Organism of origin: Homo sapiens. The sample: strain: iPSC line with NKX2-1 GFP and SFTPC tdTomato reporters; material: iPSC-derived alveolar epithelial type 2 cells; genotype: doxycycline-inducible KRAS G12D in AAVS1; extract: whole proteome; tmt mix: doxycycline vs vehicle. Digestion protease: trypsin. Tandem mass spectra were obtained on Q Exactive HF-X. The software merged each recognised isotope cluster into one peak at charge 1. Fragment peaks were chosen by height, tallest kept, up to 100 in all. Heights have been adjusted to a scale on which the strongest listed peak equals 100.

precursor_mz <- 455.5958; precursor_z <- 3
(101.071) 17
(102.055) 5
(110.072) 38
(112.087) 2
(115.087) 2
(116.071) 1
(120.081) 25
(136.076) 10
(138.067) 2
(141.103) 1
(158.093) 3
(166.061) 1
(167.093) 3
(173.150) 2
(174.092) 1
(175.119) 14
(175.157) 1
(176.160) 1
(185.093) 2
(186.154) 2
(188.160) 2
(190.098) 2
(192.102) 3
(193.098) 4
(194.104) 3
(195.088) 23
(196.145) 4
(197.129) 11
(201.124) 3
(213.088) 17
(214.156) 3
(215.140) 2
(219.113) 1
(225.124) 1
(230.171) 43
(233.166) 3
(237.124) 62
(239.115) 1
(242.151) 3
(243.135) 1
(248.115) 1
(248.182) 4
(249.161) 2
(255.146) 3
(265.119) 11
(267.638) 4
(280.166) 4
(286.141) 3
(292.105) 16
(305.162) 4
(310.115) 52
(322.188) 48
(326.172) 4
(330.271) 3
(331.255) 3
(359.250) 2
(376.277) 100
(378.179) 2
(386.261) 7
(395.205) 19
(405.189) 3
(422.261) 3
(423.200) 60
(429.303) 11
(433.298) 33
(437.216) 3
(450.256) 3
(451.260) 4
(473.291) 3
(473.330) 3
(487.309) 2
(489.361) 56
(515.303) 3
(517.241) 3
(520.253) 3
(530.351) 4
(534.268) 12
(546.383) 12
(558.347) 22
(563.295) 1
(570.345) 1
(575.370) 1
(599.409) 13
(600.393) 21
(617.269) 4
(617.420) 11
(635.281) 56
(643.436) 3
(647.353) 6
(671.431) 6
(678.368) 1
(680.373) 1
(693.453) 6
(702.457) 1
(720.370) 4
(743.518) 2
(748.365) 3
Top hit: HGDLPDIQIK(tmt)
ID confidence: near certain
Mods: a TMT 6/10/11-plex tag on K10
Monoisotopic mass: 1363.7663 Da
Mass error: -0.5 ppm
Bonds covered: 8 of 9
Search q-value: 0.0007
Source protein: DNA-dependent protein kinase catalytic subunit (PRKDC, P78527)
Location: 2777-2786
Species: Homo sapiens
Order not shown by the fragments: H1-G2
What each peak is: 376.277 -> y1 | 423.200 -> b4 | 489.361 -> y2 | 635.281 -> b6 | 310.115 -> b3 | 230.171 -> whole tag | 110.072 -> H immonium | 195.088 -> b2 | 600.393 -> y3-NH3 | 395.205 -> a4 | 213.088 -> int(PD) | 101.071 -> Q immonium | 292.105 -> b3-H2O | 599.409 -> y3-H2O | 617.420 -> y3 | 617.269 -> b6-H2O | 326.172 -> int(DLP) | 720.370 -> a7 | 520.253 -> b5 | 748.365 -> b7 | 167.093 -> a2 | 405.189 -> b4-H2O | 286.141 -> int(GDL) | 242.151 -> int(IQ) | 214.156 -> int(IQ-CO) | 185.093 -> int(PD-CO) | 359.250 -> y1-NH3